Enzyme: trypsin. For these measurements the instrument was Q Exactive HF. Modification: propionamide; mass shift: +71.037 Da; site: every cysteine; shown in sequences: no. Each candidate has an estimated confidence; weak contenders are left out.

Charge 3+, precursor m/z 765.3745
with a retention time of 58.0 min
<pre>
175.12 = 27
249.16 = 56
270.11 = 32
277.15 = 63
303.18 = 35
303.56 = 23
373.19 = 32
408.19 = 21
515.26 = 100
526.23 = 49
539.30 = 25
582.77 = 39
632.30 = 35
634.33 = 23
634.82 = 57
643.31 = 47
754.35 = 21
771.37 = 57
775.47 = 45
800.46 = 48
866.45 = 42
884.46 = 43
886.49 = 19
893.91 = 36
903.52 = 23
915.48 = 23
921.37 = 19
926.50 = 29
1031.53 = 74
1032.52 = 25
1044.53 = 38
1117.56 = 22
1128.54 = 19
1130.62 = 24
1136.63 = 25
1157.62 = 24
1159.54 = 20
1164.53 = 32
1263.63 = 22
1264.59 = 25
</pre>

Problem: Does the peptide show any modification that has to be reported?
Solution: None.

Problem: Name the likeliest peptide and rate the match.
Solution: DPGLSQSHNDLVFLQQPDGAR (confidence 99%)

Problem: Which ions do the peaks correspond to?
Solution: 175.12 = y1 | 303.18 = y3 | 515.26 = y5 | 643.31 = y6 | 771.37 = y7 | 884.46 = y8 | 1031.53 = y9 | 270.11 = b3 | 526.23 = b10²⁺ | 1164.53 = b11 | 582.77 = b11²⁺ | 632.30 = b12²⁺ | 754.35 = y7-NH3 | 866.45 = y8-H2O | 1032.52 = y19-H2O²⁺

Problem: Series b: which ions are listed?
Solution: b3, b10, b11 and b12.